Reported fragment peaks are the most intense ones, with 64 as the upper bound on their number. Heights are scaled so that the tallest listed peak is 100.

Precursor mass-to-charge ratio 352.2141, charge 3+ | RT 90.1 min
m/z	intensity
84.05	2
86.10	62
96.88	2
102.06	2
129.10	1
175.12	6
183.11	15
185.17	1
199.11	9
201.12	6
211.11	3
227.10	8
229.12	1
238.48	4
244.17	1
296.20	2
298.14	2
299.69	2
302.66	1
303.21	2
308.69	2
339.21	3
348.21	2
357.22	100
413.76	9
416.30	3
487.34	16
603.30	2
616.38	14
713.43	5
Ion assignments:
175.12	y1
303.21	y2
416.30	y3
487.34	y4
244.17	y4^2
616.38	y5
308.69	y5^2
713.43	y6
357.22	y6^2
238.48	y6^3
413.76	y7^2
229.12	b2
299.69	y5-H2O^2
348.21	y6-H2O^2
211.11	b2-H2O
102.06	a1
201.12	a2
199.11	internal-PE-CO
227.10	internal-PE
298.14	internal-PEA
84.05	imm. E-H2O
86.10	imm. L/I
ID: EVIPEALKR (almost certain, 99%)
Precursor mass error: +2.1 ppm
Bond coverage: 7 of 8
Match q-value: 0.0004
Residues the ladder does not order: E1-V2

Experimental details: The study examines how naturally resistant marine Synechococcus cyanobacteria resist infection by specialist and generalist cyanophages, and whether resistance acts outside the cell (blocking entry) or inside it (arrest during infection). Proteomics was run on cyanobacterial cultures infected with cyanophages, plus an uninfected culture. Sample conditions: organism: Synechococcus; treatment: cyanophage infection. Digest: trypsin. The mass spectrometer used was Q Exactive, with HCD as the fragmentation method.